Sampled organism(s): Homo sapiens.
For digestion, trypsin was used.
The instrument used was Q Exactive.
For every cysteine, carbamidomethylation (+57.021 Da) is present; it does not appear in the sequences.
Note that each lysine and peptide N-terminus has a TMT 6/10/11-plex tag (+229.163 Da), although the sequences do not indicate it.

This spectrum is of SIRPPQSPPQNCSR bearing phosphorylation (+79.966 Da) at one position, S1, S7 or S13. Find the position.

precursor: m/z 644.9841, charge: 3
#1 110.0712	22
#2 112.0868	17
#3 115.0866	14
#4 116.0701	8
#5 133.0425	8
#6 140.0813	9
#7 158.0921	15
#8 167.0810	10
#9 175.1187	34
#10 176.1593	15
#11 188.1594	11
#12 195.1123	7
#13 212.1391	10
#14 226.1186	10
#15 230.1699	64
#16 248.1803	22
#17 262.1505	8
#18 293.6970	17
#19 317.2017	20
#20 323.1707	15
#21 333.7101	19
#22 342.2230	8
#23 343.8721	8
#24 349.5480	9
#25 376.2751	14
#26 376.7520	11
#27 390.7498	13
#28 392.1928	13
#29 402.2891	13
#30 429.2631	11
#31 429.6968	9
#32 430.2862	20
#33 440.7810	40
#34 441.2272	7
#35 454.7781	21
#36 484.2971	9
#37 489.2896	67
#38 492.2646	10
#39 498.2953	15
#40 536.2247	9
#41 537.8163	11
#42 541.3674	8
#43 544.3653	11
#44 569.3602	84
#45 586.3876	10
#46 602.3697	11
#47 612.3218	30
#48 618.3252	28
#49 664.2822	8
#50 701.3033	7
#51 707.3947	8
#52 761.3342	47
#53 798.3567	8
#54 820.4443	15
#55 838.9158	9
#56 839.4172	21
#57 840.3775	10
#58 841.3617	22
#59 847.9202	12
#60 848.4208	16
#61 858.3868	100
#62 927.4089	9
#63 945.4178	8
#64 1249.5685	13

The signal assigned to b1 at 317.2017, b2 at 430.2862 and b6 2+ at 454.7781 is compatible with S7 and not with S1. The fragment evidence, y4 at 536.2247, y6 at 761.3342 and y7 at 858.3868, agrees with S7 but not with S13. SIRPPQS[Phospho]PPQNCSR, modified at S7.

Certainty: high
Explained peaks:
immonium R-NH3	112.0868
immonium C(cam)	133.0425
y1-NH3	158.0921
y1	175.1187
PP internal	195.1123
PQ internal	226.1186
cleaved tag	230.1699
y2	262.1505
b3 2+	293.6970
b1	317.2017
PPQ internal	323.1707
b4-NH3 2+	333.7101
b4 2+	342.2230
b5 2+	390.7498
a2	402.2891
y7 2+	429.6968
b2	430.2862
b6 2+	454.7781
b7-H3PO4 2+	489.2896
y4	536.2247
b8-H3PO4 2+	537.8163
b3-NH3	569.3602
b3	586.3876
p-H3PO4 3+	612.3218
y5	664.2822
b11-H3PO4 2+	707.3947
y6	761.3342
y7-H2O	840.3775
y7-NH3	841.3617
y7	858.3868
y8-H3PO4	927.4089
y11-H3PO4	1249.5685